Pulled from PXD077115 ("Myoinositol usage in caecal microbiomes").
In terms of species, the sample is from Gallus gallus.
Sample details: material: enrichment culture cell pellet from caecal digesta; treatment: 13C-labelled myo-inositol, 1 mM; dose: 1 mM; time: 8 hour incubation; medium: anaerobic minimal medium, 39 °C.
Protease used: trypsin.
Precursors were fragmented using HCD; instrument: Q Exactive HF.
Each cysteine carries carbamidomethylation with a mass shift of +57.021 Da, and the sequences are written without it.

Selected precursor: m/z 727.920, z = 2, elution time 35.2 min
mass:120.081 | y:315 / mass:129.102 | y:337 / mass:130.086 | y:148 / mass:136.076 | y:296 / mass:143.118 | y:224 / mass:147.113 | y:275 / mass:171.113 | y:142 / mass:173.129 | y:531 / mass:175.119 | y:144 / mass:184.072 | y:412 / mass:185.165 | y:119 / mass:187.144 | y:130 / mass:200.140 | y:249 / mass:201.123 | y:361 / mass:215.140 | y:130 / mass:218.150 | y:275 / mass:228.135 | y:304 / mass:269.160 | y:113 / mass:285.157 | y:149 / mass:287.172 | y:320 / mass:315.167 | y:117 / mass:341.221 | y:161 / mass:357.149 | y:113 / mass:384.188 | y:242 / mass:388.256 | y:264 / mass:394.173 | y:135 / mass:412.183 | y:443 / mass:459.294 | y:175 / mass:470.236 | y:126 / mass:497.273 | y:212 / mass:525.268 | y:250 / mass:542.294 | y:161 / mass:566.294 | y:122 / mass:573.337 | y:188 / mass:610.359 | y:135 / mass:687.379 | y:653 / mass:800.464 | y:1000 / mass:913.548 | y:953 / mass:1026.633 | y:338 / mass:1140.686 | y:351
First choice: GSGLNLLINNAGIAK (confidence 0.99)
Modified residues: none
Share of listed intensity explained: 75%
Bond coverage: 10 of 14
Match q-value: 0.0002
Protein's organism: Gallus gallus
Neutral mass: 1453.825 Da
Annotation:
| m/z | ion |
|---|---|
| 147.113 | y1 |
| 218.150 | y2 |
| 388.256 | y4 |
| 459.294 | y5 |
| 573.337 | y6 |
| 687.379 | y7 |
| 800.464 | y8 |
| 913.548 | y9 |
| 1026.633 | y10 |
| 1140.686 | y11 |
| 315.167 | b4 |
| 542.294 | b6 |
| 129.102 | y1-H2O |
| 130.086 | y1-NH3 |
| 200.140 | y2-H2O |
| 201.123 | y2-NH3 |
| 184.072 | b3-H2O |
| 412.183 | b5-NH3 |
| 525.268 | b6-NH3 |
| 287.172 | a4 |
| 143.118 | internal GL-CO |
| 171.113 | internal GL |
| 228.135 | internal LN |
| 285.157 | internal GLN |
| 341.221 | internal LNL |
| 357.149 | internal NNAG |